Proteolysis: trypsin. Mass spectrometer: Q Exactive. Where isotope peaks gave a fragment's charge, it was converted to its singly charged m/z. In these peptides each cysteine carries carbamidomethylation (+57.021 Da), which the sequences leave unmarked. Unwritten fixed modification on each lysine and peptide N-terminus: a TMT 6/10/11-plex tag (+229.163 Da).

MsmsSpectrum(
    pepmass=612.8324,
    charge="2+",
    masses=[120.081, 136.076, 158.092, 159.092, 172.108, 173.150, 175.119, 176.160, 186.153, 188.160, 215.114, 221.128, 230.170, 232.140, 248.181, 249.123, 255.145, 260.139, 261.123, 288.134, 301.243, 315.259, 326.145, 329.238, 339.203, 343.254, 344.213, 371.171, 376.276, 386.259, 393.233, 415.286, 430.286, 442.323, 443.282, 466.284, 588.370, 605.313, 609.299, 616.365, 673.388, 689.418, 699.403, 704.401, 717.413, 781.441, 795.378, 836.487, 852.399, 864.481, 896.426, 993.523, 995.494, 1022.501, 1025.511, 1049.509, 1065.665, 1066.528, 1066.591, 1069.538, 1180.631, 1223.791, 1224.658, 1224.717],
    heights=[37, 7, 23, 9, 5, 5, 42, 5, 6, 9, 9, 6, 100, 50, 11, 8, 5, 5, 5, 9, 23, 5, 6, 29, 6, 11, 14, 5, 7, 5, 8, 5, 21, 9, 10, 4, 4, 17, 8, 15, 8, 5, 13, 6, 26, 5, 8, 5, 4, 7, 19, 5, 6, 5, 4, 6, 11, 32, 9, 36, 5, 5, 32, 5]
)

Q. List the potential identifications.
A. VTWTFEGR
Certainty: 99%

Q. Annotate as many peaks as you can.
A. 120.081 -> imm F | 158.092 -> y1-NH3 | 159.092 -> imm W | 175.119 -> y1 | 215.114 -> y2-NH3 | 221.128 -> TF-CO internal | 230.170 -> intact tag | 232.140 -> y2 | 249.123 -> TF internal | 260.139 -> TW-CO internal | 288.134 -> TW internal | 301.243 -> a1 | 329.238 -> b1 | 430.286 -> b2 | 588.370 -> a3 | 609.299 -> y5 | 616.365 -> b3 | 689.418 -> a4 | 699.403 -> b4-H2O | 717.413 -> b4 | 795.378 -> y6 | 836.487 -> a5 | 864.481 -> b5 | 896.426 -> y7 | 993.523 -> b6 | 1224.658 -> prec

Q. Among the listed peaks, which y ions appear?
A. y1, y2, y5, y6 and y7.

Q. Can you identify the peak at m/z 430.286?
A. m/z 430.286 is b2: the first 2 residues (VT), charge 1+.

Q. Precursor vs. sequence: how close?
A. Error +0.1 ppm vs. calculated m/z 612.8324.

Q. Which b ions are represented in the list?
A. b1, b2, b3, b4, b5 and b6.